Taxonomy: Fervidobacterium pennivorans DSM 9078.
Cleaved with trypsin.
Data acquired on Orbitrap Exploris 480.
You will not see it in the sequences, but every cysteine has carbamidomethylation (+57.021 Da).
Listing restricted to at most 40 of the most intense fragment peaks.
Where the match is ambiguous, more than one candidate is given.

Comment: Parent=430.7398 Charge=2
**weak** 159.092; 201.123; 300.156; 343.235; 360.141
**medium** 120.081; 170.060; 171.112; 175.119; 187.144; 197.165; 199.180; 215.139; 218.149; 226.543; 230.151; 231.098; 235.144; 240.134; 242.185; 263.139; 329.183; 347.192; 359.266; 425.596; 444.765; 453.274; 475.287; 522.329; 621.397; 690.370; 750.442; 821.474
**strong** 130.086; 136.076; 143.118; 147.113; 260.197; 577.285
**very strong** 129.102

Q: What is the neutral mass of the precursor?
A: 859.465 Da, obtained as 2 × (m/z − 1.00728).

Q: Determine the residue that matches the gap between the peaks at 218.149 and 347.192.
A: Delta = 129.043; match: glutamate (E) (residue mass 129.043).

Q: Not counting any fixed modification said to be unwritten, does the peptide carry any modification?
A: The answer is no.

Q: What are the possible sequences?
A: GLITEEKA - 95%

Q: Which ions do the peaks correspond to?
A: a2 (143.118), b2 (171.112), y2-NH3 (201.123), y2 (218.149), y3-H2O (329.183), y3 (347.192), y5 (577.285), y6 (690.370)

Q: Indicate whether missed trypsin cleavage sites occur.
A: 1 missed, following K7.